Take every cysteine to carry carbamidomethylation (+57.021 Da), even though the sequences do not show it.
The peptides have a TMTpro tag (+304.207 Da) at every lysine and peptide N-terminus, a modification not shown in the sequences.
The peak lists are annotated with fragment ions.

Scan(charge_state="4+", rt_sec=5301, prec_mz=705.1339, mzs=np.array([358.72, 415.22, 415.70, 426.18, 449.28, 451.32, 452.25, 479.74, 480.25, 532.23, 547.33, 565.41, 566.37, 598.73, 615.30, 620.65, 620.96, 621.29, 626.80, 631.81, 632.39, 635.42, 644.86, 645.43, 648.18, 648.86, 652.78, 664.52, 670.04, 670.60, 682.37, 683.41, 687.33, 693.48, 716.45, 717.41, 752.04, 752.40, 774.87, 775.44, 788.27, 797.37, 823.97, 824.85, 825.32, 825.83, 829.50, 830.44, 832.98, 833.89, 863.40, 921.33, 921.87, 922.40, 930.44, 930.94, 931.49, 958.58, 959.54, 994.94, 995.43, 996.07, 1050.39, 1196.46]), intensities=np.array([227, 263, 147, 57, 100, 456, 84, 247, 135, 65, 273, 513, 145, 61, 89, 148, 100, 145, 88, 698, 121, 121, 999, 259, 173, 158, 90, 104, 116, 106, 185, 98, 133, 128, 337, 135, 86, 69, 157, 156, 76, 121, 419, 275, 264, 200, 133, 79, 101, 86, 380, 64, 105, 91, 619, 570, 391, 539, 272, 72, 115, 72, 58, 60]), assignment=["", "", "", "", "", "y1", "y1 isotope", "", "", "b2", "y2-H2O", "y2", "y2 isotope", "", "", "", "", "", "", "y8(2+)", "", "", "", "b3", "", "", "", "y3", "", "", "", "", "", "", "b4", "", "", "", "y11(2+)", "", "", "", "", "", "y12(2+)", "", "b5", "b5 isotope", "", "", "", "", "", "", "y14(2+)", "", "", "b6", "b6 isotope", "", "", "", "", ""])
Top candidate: VQIAIEPITDGDASYEFVNK [99%]
Modified residues: only the fixed ones | Monoisotopic mass: 2816.5093 Da | Intensity explained: 39% | Bonds covered: 11 of 19 | From protein: Elongation factor G (fusA, A0A291QDD4) | Protein positions: 523-542 | Observed mass: 2816.506 Da | Order not shown by the fragments: V1-Q2, P7-I8, D10-D12, A13-F17

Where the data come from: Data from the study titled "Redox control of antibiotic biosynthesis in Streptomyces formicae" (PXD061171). The origin of the sample is Streptomyces formicae. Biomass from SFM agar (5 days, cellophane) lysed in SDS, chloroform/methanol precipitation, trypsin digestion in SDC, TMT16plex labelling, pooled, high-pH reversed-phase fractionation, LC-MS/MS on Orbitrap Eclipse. The protease here was trypsin. Measured on Orbitrap Eclipse (CID). Fragments were measured at unit resolution, so match them within 0.5 m/z.